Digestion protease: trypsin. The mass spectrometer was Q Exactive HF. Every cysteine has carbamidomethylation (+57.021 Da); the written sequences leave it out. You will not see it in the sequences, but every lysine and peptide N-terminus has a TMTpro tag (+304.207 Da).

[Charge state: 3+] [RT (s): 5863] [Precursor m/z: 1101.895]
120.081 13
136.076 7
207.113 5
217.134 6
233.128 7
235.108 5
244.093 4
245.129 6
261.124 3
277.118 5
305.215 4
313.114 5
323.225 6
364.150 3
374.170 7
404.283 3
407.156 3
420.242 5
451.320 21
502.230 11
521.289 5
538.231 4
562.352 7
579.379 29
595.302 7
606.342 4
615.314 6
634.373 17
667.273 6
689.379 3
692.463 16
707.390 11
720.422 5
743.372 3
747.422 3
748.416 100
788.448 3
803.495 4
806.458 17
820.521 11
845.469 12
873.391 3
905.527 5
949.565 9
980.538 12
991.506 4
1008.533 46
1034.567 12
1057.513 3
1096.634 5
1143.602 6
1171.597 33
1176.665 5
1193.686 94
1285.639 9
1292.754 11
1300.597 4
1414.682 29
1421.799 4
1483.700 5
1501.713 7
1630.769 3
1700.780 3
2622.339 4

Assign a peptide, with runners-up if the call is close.
N[+0.9840]TLNPYYNESFSFEVPFEQIQK (99%)

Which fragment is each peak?
451.320 y(1); 579.379 y(2); 692.463 y(3); 820.521 y(4); 949.565 y(5); 1096.634 y(6); 1193.686 y(7); 1292.754 y(8); 1421.799 y(9); 420.242 b(1); 521.289 b(2); 634.373 b(3); 748.416 b(4); 845.469 b(5); 1008.533 b(6); 1171.597 b(7); 1285.639 b(8); 1414.682 b(9); 1501.713 b(10); 562.352 y(2)-NH3; 803.495 y(4)-NH3; 1176.665 y(7)-NH3; 991.506 b(6)-NH3; 1483.700 b(10)-H2O; 1630.769 b(11)-H2O; 720.422 a(4); 980.538 a(6); 1143.602 a(7); 207.113 internal SF-CO; 217.134 internal PF-CO; 233.128 internal PY-CO; 235.108 internal SF; 244.093 internal NE; 245.129 internal PF; 261.124 internal PY; 277.118 internal FE; 364.150 internal ESF; 374.170 internal PFE; 407.156 internal YNE; 502.230 internal PFEQ; 538.231 internal NPYY; 615.314 internal PFEQI; 667.273 internal PYYNE; 743.372 internal PFEQIQ; 120.081 imm F; 136.076 imm Y; 305.215 tag ion

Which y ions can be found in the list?
y1, y2, y3, y4, y5, y6, y7, y8 and y9.

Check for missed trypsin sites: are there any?
No.

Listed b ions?
b1, b2, b3, b4, b5, b6, b7, b8, b9 and b10.

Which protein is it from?
Synaptotagmin-1 (Syt1, P21707), residues 333 to 354.